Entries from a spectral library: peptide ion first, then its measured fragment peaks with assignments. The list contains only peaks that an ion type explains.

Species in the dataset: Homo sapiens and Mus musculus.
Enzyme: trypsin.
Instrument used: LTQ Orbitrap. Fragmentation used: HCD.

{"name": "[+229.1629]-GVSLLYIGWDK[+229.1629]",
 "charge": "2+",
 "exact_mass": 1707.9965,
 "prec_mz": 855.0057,
 "moz": [136.075, 159.091, 201.123, 227.175, 230.170, 249.159, 259.196, 277.154, 287.191, 296.197, 314.207, 334.175, 358.265, 359.249, 376.275, 386.260, 445.297, 455.281, 472.219, 473.292, 477.269, 491.302, 558.380, 568.364, 586.375, 671.464, 677.380, 699.459, 734.402, 834.527, 846.003, 847.485, 862.521, 947.613, 975.605, 1010.549, 1032.626, 1123.631, 1190.711, 1218.701, 1236.716, 1323.745, 1333.731],
 "i": [7, 5, 5, 2, 100, 4, 7, 4, 29, 2, 4, 2, 31, 3, 88, 30, 11, 7, 3, 70, 4, 21, 34, 12, 82, 16, 13, 98, 50, 18, 2, 29, 68, 4, 23, 25, 12, 14, 4, 2, 5, 8, 9],
 "assignment": ["imm Y", "imm W", "internal-SL", "internal-LL", "tag ion", "internal-LY-CO", "a1", "internal-LY", "b1", "internal-SLL-H2O", "internal-SLL", "internal-YIG", "a2", "y1-NH3", "y1", "b2", "a3", "b3-H2O", "internal-IGWD", "b3", "internal-SLLY", "y2", "a4", "b4-H2O", "b4", "a5", "y3", "b5", "y4", "a6", "precursor-H2O++", "y5", "b6", "a7", "b7", "y6", "b8", "y7", "a9", "b9", "y8", "y9", "b10"]}
Assignment confidence: 0.99